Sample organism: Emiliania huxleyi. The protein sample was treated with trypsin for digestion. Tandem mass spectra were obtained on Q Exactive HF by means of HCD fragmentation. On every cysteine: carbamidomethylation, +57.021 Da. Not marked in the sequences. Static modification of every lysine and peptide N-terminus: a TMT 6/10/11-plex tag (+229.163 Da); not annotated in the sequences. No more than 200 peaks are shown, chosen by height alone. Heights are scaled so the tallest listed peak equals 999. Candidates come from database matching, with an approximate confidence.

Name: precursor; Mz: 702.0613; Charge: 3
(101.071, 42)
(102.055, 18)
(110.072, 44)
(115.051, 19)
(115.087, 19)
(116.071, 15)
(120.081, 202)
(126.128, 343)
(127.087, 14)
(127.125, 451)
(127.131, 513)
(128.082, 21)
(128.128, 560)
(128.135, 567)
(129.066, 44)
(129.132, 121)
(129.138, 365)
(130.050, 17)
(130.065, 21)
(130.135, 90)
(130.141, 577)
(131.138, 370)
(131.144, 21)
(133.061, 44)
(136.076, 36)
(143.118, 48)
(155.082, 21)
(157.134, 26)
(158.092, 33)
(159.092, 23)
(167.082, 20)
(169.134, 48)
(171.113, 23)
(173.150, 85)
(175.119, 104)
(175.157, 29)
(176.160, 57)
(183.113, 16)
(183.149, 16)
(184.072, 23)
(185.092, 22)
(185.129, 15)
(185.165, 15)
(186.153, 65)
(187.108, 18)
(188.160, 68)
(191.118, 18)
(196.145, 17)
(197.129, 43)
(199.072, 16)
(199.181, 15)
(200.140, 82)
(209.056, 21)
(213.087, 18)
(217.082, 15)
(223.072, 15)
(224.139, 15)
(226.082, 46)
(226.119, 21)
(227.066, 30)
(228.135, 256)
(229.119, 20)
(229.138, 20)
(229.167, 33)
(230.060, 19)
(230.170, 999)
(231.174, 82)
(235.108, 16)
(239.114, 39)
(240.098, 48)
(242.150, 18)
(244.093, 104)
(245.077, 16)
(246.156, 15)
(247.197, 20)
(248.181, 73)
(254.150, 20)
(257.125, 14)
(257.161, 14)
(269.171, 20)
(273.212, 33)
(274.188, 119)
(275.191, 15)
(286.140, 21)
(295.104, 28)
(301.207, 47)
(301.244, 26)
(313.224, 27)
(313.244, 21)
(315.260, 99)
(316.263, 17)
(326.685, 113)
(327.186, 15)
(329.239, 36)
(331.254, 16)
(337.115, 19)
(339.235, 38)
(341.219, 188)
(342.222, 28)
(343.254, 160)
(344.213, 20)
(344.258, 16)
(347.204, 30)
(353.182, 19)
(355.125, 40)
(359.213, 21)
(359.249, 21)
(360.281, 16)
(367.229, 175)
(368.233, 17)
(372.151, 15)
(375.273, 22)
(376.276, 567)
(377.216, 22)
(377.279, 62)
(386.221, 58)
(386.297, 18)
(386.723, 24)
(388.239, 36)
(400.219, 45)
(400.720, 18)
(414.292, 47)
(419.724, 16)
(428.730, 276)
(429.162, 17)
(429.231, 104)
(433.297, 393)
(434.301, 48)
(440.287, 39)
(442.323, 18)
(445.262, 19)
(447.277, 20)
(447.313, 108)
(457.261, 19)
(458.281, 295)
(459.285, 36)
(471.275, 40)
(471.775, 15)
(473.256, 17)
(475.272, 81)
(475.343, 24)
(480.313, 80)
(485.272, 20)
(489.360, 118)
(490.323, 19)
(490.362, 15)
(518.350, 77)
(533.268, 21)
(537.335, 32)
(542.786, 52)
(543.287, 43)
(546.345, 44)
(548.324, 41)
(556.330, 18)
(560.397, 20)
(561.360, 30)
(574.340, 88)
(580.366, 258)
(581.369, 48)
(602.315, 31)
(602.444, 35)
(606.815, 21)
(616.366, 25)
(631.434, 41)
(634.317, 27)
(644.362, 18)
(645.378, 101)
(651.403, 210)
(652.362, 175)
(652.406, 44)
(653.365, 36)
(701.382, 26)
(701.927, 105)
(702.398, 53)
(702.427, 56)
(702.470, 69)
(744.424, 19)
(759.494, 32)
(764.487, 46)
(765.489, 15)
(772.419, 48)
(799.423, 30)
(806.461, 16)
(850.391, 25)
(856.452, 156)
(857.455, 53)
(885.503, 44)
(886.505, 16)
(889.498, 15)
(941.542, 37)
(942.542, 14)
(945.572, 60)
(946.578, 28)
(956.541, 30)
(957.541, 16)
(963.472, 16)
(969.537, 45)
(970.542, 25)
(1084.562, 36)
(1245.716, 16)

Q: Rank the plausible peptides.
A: HLGDFGIDQQLAFGK (confidence 99%)

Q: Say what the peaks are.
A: y1 = 376.28 | y2 = 433.30 | y3 = 580.37 | y4 = 651.40 | y5 = 764.49 | b1 = 367.23 | b2 = 480.31 | b3 = 537.34 | b3^2 = 269.17 | b4 = 652.36 | b4^2 = 326.69 | b5 = 799.42 | b5^2 = 400.22 | b6 = 856.45 | b6^2 = 428.73 | b7 = 969.54 | b7^2 = 485.27 | b8 = 1084.56 | b8^2 = 542.79 | b9^2 = 606.82 | y1-17 = 359.25 | y10-18^2 = 644.36 | b6-18^2 = 419.72 | a1 = 339.24 | a7 = 941.54 | int(LGD) = 286.14 | int(DQQ) = 372.15 | immonium Q = 101.07 | immonium H = 110.07 | immonium F = 120.08 | cleaved tag = 230.17 | tag reporter = 126.13 | tag reporter = 127.13 | tag reporter = 127.13 | tag reporter = 128.13 | tag reporter = 128.14 | tag reporter = 129.13 | tag reporter = 129.14 | tag reporter = 130.14 | tag reporter = 130.14 | tag reporter = 131.14 | tag reporter = 131.14 | cleaved tag+i = 231.17 | b4^2+i = 327.19 | b1+i = 368.23 | y1+i = 377.28 | b5^2+i = 400.72 | b6^2+i = 429.23 | y2+i = 434.30 | b8^2+i = 543.29 | y3+i = 581.37 | y4+i = 652.41 | b4+i = 653.37 | y5+i = 765.49 | b6+i = 857.46 | a7+i = 942.54 | b7+i = 970.54

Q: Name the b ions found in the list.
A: b1, b2, b3, b4, b5, b6, b7, b8 and b9.

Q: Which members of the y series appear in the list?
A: y1, y2, y3, y4 and y5.

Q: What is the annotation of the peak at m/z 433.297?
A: m/z 433.297 represents y2, namely the last 2 residues (GK), charge 1+.

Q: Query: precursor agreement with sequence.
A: The calculated m/z is 702.0579, so the error is +4.8 ppm.